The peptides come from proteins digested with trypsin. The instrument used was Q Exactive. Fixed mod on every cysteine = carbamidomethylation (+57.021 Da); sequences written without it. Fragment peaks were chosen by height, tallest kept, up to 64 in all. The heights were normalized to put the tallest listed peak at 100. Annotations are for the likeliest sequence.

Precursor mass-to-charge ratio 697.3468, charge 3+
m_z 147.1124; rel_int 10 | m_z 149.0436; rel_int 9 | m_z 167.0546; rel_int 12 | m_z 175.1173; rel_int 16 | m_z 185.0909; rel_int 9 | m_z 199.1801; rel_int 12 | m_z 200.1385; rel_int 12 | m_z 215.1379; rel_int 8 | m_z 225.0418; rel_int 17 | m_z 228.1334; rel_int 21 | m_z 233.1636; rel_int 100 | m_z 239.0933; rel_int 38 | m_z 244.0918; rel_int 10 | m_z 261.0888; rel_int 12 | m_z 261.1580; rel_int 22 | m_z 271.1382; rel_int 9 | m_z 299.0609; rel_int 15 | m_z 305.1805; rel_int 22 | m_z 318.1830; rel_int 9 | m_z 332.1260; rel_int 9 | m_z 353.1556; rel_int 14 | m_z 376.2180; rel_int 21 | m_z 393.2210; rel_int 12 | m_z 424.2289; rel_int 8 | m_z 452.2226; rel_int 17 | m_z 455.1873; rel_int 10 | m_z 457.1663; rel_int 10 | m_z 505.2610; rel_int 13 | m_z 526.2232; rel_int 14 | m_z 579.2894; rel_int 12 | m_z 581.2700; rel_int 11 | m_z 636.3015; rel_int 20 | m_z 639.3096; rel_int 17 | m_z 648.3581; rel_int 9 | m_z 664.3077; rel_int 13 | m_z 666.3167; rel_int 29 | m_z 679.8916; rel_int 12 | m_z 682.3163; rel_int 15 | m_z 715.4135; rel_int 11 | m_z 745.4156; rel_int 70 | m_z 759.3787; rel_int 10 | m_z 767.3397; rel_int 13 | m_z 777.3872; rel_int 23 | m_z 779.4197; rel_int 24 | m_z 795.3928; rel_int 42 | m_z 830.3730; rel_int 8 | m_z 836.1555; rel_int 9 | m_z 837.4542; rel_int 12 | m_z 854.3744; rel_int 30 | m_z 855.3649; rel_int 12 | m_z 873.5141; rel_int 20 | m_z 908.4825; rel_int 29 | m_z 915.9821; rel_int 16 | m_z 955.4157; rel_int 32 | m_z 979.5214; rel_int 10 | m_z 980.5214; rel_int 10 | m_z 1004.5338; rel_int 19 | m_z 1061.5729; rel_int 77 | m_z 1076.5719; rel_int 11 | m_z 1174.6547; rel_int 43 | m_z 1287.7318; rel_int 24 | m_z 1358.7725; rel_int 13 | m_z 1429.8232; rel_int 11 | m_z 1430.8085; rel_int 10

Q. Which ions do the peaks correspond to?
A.
y1 +K	147.11
y3 +SA	305.18
y4 +A	376.22
y5 +E	505.26
y6 +M	636.30
y7 +M	767.34
y8 +S	854.37
y9 +T	955.42
b4	353.16
b5 +V	452.22
b6 +E	581.27
b7 +T	682.32
b8 +L	795.39
b9 +I	908.48
y2-H2O	200.14
y12-H2O++	639.31
b7-H2O	664.31
b8-H2O	777.39
a5	424.23
int MEA	332.13

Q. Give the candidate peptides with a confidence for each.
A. GASHVETLINLTSMMEASAK (99%)